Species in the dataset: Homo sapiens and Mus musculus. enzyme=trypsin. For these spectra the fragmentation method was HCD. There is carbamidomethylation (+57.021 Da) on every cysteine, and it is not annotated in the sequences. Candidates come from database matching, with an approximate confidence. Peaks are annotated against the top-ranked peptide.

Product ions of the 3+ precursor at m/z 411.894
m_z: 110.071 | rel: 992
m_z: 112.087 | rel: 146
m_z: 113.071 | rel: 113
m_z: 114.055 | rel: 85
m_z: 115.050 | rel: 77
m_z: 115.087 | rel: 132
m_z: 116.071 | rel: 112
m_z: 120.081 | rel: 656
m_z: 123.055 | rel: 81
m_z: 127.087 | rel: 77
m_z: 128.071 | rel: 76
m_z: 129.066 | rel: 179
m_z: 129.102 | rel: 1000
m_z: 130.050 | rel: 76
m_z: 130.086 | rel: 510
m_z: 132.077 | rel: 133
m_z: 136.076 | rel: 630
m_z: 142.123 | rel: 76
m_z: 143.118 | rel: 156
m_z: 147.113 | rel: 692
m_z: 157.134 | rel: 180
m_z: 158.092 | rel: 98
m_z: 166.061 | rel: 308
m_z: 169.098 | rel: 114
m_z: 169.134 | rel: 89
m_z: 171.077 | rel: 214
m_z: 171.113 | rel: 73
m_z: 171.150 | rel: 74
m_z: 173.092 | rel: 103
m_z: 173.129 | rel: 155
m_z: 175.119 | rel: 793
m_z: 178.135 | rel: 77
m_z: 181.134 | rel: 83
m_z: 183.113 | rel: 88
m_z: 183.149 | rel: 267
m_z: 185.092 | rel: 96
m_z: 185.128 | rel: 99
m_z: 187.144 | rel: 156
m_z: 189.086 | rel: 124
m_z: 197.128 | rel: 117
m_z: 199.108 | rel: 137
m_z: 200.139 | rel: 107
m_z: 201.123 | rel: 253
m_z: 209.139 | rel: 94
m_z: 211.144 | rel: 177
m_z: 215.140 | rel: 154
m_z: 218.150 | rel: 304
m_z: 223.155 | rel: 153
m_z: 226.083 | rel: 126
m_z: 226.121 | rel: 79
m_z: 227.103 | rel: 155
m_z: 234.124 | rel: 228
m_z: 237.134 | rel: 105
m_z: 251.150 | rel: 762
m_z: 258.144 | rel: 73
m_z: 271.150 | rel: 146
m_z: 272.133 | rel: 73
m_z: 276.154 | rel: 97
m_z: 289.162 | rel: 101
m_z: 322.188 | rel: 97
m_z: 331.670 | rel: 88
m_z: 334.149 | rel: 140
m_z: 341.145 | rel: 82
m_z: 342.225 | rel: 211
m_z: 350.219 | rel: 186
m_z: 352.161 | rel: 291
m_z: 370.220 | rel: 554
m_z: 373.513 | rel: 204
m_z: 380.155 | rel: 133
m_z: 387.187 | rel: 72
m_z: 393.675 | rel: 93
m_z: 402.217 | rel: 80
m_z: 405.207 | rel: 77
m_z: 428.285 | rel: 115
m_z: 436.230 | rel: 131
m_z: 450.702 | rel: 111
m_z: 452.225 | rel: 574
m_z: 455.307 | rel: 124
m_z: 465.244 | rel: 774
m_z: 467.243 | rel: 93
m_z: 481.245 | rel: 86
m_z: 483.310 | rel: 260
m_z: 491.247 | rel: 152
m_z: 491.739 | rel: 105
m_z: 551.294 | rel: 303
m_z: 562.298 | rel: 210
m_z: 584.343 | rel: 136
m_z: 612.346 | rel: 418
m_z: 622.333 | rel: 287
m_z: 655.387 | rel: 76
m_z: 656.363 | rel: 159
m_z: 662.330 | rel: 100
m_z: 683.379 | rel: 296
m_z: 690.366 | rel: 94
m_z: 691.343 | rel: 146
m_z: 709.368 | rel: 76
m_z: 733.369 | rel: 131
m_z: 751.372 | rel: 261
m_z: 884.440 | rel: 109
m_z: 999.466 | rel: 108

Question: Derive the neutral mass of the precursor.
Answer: 1232.660 Da, which is the difference m/z − 1.00728 multiplied by 3.

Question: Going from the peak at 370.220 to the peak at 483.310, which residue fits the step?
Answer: The step is 113.090; leucine or isoleucine (L/I) has residue mass 113.084 and matches it.

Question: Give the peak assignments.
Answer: y1 175.119 | imm(Y) 136.076 | y3 452.225 | b3 370.220 | b5 612.346 | y4 551.294 | b6 683.379 | y5 622.333 | y6 751.372 | b4 483.310 | a3 342.225 | b2 271.150 | imm(R-NH3) 112.087 | y6-H2O 733.369 | a4 455.307 | y2 289.162 | y1-NH3 158.092 | y4^2 276.154 | a6 655.387 | y2-NH3 272.133

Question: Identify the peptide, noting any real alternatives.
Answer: RNVIEAVYNR
Est. probability: 99%

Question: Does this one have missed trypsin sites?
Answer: 1, after R1.

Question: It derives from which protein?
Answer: Protein phosphatase 1A (PPM1A, P35813, Homo sapiens), residues 355 to 364 (shared; other genes: 1).

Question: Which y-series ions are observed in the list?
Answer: y1, y2, y3, y4, y5 and y6.